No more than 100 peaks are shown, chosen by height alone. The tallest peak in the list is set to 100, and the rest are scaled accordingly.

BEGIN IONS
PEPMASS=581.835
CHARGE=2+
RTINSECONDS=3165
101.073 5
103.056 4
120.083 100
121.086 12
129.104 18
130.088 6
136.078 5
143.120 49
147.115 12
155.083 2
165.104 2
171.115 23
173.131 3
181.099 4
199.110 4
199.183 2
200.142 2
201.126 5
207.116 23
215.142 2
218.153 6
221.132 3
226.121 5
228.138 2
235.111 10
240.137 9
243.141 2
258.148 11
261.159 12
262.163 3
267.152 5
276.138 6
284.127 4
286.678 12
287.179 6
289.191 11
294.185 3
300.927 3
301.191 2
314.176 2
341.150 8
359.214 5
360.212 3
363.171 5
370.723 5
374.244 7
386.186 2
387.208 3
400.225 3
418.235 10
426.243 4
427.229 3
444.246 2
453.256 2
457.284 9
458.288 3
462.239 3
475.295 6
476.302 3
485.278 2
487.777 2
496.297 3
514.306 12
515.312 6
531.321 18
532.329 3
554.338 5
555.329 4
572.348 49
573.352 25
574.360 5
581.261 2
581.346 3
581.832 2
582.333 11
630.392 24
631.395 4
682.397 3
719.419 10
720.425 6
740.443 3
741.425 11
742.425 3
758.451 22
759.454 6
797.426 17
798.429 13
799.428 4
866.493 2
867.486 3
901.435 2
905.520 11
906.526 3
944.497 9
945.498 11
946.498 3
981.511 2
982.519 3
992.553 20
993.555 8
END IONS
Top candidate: GLSFQVLEAAK (prob. 99%)
Modified residues: none; Explained intensity: 57%; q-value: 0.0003; Protein match: DegV family protein (RAK27_17805, A0AAW9K8J9); Location: 122-132; Organism: Carnobacterium maltaromaticum; Order not fixed by the main ion series: G1-L2
Assignments: 101.07 imm. Q, 120.08 imm. F, 121.09 imm. F M+1, 129.10 y1-H2O+, 130.09 y1-NH3+, 143.12 a2+, 147.12 y1+, 171.12 b2+, 200.14 y2-H2O+, 201.13 y2-NH3+, 207.12 internal SF-CO, 218.15 y2+, 228.14 internal QV, 235.11 internal SF, 240.14 b3-H2O+, 258.15 b3+, 276.14 internal FQ, 289.19 y3+, 314.18 internal LEA, 363.17 internal SFQ, 370.72 y7-H2O++, 387.21 b4-H2O+, 400.23 y4-H2O+, 418.24 y4+, 462.24 internal SFQV, 487.78 y9-H2O++, 531.32 y5+, 581.83 prec++, 630.39 y6+, 631.40 y6+ M+1, 740.44 y7-H2O+, 741.43 y7-NH3+, 742.43 y7-NH3+ M+1, 758.45 y7+, 759.45 y7+ M+1, 905.52 y8+, 906.53 y8+ M+1, 992.55 y9+, 993.56 y9+ M+1

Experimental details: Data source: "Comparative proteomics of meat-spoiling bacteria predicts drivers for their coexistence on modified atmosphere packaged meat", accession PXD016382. Proteolysis: trypsin. How were the spectra acquired? On Q Exactive HF-X, using HCD.